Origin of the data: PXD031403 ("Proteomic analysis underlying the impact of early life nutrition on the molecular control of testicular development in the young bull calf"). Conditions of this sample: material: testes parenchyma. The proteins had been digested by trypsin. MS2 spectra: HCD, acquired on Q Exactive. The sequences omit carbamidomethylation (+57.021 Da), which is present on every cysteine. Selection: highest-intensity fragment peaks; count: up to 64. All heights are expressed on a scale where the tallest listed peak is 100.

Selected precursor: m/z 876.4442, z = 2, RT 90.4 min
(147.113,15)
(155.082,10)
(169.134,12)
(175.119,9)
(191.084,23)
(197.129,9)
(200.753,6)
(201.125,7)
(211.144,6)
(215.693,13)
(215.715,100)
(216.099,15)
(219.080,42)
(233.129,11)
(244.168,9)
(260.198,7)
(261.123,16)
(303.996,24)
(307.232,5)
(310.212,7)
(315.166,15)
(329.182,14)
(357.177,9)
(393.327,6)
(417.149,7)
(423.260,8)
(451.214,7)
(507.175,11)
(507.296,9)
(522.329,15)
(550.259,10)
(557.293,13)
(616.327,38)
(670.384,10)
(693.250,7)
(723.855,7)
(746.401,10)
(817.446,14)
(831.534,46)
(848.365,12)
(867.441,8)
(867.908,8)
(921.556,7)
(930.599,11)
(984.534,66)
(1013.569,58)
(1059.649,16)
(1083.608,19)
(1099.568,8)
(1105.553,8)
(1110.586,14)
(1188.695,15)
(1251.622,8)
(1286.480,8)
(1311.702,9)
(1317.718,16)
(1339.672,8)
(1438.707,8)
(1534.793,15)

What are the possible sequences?
M[+15.9949]ASEEEEVPLVVYLK - 99%

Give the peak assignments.
831.534: y7 | 219.080: b2 | 191.084: a2 | 1059.649: y9 | 1317.718: y11 | 1188.695: y10 | 147.113: y1 | 522.329: y4 | 930.599: y8 | 155.082: b2-CH4SO | 867.441: precursor-H2O(2+) | 423.260: y3 | 417.149: b4-H2O | 693.250: b6 | 260.198: y2 | 310.212: internal-VPL

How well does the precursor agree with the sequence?
Theoretical m/z 876.4422; mass error +2.2 ppm.

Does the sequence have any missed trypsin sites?
None present.